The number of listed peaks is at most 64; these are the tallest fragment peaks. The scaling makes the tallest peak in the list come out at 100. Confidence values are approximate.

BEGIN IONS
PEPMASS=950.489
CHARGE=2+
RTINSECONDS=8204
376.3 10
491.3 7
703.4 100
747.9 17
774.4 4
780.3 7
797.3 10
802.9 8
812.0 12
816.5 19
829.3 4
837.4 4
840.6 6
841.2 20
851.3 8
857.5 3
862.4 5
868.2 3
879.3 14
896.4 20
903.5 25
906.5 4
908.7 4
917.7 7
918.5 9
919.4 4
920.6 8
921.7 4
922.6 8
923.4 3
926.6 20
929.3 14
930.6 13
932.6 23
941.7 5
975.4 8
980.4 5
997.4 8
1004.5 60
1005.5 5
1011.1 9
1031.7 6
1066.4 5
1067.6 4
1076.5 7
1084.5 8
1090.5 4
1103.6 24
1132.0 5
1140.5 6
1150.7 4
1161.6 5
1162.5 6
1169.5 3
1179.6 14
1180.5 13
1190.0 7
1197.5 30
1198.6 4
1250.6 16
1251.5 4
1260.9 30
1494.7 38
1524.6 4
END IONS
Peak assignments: 703.4 y(4), 1004.5 y(7), 1494.7 y(11), 1197.5 b(10), 903.5 y(6), 1103.6 y(8), 896.4 b(7), 816.5 y(5), 747.9 y(11)(2+), 1250.6 y(9), 1179.6 b(10)-H2O, 879.3 b(7)-NH3, 812.0 y(12)(2+), 797.3 b(6), 376.3 y(1), 802.9 y(12)-H2O(2+), 997.4 b(8), 1084.5 b(9), 491.3 y(2), 780.3 b(6)-NH3, 1066.4 b(9)-H2O, 941.7 precursor-H2O(2+), 980.4 b(8)-NH3, 1005.5 y(7) isotope, 1524.6 b(13), 1198.6 b(10) isotope, 1251.5 y(9) isotope, 1169.5 a(10)
Rank 1: YNQPFFVTSLPDDK[+229.1629] - 0.99
Modifications: a TMT 6/10/11-plex tag on K14; Intensity explained: 62%; Cleavages seen: 10 of 13; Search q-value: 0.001; Source protein: Tripeptidyl-peptidase 2 (TPP2, P29144); Residues: 945-958; Protein's organism: Homo sapiens; Measured neutral mass: 1898.963 Da; Order not shown by the fragments: Y1-N2, P4-F5, P11-D12

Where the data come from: The biological material was derived from Homo sapiens. Conditions of this sample: run type: fraction series; strain: Jurkat; material: cells; health: T-cell acute lymphoblastic leukemia cell line; time: 4 hours; tmt channels: vehicle (DMSO) x3, ALV1 1 µM, ALV2 1 µM; fraction: 6. Proteolysis was carried out with trypsin. Instrument = Orbitrap Fusion Lumos; fragmentation = CID. Expect fragment mass errors of up to 0.5 m/z.